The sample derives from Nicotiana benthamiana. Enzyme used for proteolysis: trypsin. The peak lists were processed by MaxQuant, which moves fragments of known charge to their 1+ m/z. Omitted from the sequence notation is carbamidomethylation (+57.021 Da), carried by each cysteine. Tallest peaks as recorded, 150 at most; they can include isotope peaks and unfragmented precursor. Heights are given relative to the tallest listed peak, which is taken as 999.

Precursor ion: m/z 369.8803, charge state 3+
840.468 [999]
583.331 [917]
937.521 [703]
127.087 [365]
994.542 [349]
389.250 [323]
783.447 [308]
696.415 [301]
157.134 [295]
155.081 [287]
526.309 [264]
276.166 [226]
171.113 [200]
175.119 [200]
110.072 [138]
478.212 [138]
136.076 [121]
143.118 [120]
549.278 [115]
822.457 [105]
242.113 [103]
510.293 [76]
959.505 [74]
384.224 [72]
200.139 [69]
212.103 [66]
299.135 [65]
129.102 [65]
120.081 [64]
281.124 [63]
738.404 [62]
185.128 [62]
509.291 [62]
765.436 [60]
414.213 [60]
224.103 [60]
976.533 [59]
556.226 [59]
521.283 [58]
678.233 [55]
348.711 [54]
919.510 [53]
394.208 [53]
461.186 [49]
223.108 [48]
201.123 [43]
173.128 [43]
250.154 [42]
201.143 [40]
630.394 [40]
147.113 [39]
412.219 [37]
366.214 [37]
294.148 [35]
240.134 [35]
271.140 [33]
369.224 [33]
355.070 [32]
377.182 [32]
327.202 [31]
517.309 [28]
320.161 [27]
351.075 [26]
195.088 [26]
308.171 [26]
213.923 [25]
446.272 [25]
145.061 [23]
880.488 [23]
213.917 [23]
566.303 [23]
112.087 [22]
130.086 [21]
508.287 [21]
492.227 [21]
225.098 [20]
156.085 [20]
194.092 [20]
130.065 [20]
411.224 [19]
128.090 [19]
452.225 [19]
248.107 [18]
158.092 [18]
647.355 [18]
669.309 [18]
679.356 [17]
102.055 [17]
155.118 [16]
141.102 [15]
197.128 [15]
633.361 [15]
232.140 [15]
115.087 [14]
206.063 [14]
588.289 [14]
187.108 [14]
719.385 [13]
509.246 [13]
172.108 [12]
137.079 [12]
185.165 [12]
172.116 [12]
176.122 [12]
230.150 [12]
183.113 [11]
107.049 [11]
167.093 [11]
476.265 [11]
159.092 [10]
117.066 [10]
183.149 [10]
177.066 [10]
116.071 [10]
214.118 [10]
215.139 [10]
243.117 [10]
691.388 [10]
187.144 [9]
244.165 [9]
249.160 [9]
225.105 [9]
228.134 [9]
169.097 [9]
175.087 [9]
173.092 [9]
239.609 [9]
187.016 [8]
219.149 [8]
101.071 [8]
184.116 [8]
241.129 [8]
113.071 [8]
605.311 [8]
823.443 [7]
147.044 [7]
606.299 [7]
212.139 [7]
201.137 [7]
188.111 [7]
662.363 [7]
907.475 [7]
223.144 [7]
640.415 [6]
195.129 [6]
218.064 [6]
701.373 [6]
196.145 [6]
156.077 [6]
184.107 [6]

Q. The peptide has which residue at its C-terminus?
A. Arginine, symbol R.

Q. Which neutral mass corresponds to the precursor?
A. 1106.619 Da, from (m/z − 1.00728) × 3.

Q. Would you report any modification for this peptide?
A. The answer is no.

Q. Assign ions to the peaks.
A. [(110.072, "immonium H"), (112.087, "immonium R-NH3"), (117.066, "internal GS-CO"), (127.087, "internal GP-CO"), (128.090, "internal GP-CO 13C"), (143.118, "a2"), (145.061, "internal GS"), (155.081, "internal GP"), (156.085, "internal GP 13C"), (158.092, "y1-NH3"), (167.093, "internal GH-CO"), (171.113, "b2"), (172.116, "b2 13C"), (173.128, "internal SL-CO"), (175.119, "y1"), (176.122, "y1 13C"), (183.113, "internal SL-H2O"), (187.144, "internal IT-CO"), (195.088, "internal GH"), (195.129, "y3^2+"), (197.128, "internal IT-H2O"), (201.123, "internal SL"), (212.103, "internal GPG"), (215.139, "internal IT"), (224.103, "internal PGS-H2O"), (225.105, "internal PGS-H2O 13C"), (242.113, "internal PGS"), (243.117, "internal PGS 13C"), (250.154, "b3-H2O"), (276.166, "y2"), (299.135, "internal GPGS"), (308.171, "internal LGH"), (348.711, "y6^2+"), (384.224, "a5"), (389.250, "y3"), (394.208, "b5-H2O"), (412.219, "b5"), (526.309, "y4"), (549.278, "internal PGSLGH"), (566.303, "y5-NH3"), (583.331, "y5"), (691.388, "a8"), (696.415, "y6"), (701.373, "b8-H2O"), (719.385, "b8"), (765.436, "y7-H2O"), (783.447, "y7"), (822.457, "y8-H2O"), (823.443, "y8-NH3"), (840.468, "y8"), (919.510, "y9-H2O"), (937.521, "y9"), (976.533, "y10-H2O"), (994.542, "y10")]

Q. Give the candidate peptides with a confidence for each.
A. IGPGSLGHITR (prob. 99%)

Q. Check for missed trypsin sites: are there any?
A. There are none.

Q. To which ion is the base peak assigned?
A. m/z: 840.468 | Ion: y8 | Description: the last 8 residues (GSLGHITR), charge 1+

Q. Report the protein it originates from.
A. cysteine desulfurase (LOC104232356, A0A1U7X2E5, Nicotiana sylvestris), residues 61 to 71 (other genes whose proteins hold it: 1).